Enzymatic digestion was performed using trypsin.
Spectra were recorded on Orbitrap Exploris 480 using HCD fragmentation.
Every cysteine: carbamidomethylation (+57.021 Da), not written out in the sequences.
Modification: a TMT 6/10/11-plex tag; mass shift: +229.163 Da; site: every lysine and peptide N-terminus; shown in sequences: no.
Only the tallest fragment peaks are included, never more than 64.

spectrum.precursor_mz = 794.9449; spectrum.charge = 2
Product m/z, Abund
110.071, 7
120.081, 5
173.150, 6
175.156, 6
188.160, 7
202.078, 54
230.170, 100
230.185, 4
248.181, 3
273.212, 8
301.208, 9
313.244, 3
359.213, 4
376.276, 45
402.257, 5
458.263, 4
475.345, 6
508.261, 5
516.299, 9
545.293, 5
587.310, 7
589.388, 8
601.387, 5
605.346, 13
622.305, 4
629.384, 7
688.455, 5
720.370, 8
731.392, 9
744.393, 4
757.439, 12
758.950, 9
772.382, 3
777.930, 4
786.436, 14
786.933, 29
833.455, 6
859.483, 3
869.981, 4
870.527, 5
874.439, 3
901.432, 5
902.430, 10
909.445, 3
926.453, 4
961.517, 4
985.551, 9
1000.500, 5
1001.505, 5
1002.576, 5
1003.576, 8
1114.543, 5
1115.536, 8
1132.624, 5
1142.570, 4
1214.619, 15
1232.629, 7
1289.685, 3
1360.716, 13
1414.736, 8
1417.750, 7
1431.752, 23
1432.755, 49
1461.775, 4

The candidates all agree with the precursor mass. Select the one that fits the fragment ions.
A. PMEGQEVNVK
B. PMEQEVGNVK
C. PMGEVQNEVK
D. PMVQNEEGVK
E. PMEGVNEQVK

The answer is PMEGQEVNVK, option A. In terms of matched b and y ions, the counts are 11 for A, 8 for B, 4 for C, 4 for D and 6 for E.

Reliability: firm
Peak identities:
230.170: tag ion
376.276: y1
786.436: parent-NH3²⁺
985.551: y7-NH3
589.388: y3
587.310: b3
475.345: y2
1001.505: b7+i
1114.543: b8
901.432: b6
1000.500: b7
1002.576: y7
688.455: y4
458.263: b2
744.393: a5
772.382: b5